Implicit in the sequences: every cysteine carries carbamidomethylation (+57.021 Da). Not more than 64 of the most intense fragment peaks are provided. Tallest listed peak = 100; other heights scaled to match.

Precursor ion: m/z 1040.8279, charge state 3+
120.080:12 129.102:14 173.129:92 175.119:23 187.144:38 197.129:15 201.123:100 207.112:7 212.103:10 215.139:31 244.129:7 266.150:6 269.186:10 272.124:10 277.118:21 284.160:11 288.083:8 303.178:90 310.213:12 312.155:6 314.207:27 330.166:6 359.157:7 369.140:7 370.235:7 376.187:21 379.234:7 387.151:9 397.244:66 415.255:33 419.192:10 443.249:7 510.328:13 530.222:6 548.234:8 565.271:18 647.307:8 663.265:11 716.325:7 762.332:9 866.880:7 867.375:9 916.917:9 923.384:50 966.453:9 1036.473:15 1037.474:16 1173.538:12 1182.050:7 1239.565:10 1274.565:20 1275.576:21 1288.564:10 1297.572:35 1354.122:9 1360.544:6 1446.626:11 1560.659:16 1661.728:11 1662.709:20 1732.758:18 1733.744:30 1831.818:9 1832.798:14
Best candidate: SLLTIDN[+0.9840]GVFEVVATNGDTHLGGEDFDQR (very likely, 90%) or SLLTIDNGVFEVVATN[+0.9840]GDTHLGGEDFDQR (long shot, 5%)
The peaks do not settle the modification site.
Modifications: deamidation on N7
Theoretical neutral mass: 3119.4684 Da
Error: -2.1 ppm
Bond coverage: 17 of 28
Protein: Endoplasmic reticulum chaperone BiP (HSPA5, P11021)
Residues: 233-261
Protein's organism: Homo sapiens
Stretches of unproven order: S1-L2, I5-D6, G8-V12, G17-D18, G22-D25, F26-D27
Assigned peaks (first sequence): {"imm(F)": 120.080, "a2": 173.129, "y1": 175.119, "internal LT-CO": 187.144, "internal LT-H2O": 197.129, "b2": 201.123, "internal LT": 215.139, "internal N[+0.9840]GV": 272.124, "internal FE": 277.118, "internal DN[+0.9840]G": 288.083, "y2": 303.178, "internal TID-H2O": 312.155, "b3": 314.207, "internal TID": 330.166, "internal VFE": 376.187, "internal DN[+0.9840]GV": 387.151, "b4-H2O": 397.244, "b4": 415.255, "internal N[+0.9840]GVF": 419.192, "internal LTID": 443.249, "b5-H2O": 510.328, "y4": 565.271, "y5-NH3": 663.265, "y16 2+": 866.880, "y16 2+ isotope": 867.375, "y8": 923.384, "y9": 1036.473, "y9 isotope": 1037.474, "y10": 1173.538, "y22 2+": 1182.050, "y23 2+": 1239.565, "y11": 1274.565, "y11 isotope": 1275.576, "y24-NH3 2+": 1288.564, "y13": 1446.626, "y14": 1560.659, "y15": 1661.728, "y16": 1732.758, "y17": 1831.818}

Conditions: The sample originates from Homo sapiens. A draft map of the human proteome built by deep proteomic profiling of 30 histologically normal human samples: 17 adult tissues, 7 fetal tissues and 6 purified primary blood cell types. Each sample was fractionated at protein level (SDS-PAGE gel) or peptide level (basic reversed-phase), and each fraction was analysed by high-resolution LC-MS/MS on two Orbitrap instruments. Recorded for this sample: clinical group: histologically normal; time: fetal; material: liver; extract: basic reversed-phase peptide fractionation; method: basic reversed-phase fractionation, LTQ Orbitrap Elite; fraction: 12. Which fragmentation method? HCD.